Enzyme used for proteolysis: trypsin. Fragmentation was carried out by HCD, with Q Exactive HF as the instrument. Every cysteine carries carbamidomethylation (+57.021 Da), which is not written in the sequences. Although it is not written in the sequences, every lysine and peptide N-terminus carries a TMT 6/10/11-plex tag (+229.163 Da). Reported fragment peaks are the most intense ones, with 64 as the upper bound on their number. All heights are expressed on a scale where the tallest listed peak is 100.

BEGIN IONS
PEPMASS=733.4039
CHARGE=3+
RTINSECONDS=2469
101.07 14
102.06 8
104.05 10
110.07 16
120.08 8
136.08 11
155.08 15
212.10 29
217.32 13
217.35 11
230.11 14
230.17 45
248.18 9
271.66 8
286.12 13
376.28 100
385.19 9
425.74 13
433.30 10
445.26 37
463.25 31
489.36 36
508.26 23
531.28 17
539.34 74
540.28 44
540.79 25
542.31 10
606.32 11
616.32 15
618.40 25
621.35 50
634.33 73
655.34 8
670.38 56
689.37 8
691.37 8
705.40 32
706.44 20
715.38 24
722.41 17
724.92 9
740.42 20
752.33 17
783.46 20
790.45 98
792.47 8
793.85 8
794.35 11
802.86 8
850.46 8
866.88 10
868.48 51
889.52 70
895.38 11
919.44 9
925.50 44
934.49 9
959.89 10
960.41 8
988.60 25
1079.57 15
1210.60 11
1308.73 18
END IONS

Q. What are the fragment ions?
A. 376.28 is y1 +K; 489.36 is y2 +L; 618.40 is y3 +E; 790.45 is y5 +GD; 889.52 is y6 +V; 988.60 is y7 +V; 934.49 is y17^2+; 445.26 is b3 +TGG; 542.31 is b4 +P; 740.42 is b6 +PT; 868.48 is b7 +Q; 925.50 is b8 +G; 1079.57 is b10 +PG; 1210.60 is b11 +M; 722.41 is b6-H2O; 850.46 is b7-H2O; 155.08 is int GP; 212.10 is int GGP; 230.11 is int TQ; 286.12 is int PGM; 385.19 is int PGMV; 101.07 is immonium Q; 102.06 is immonium E; 104.05 is immonium M; 230.17 is tag ion

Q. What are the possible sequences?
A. TGGPPTQGPGMVVGDELK
Certainty: 99%

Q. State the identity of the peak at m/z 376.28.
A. The peak at m/z 376.28 is y1: the last residue (K), charge 1+.

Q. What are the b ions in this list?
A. b3, b4, b6, b7, b8, b10 and b11.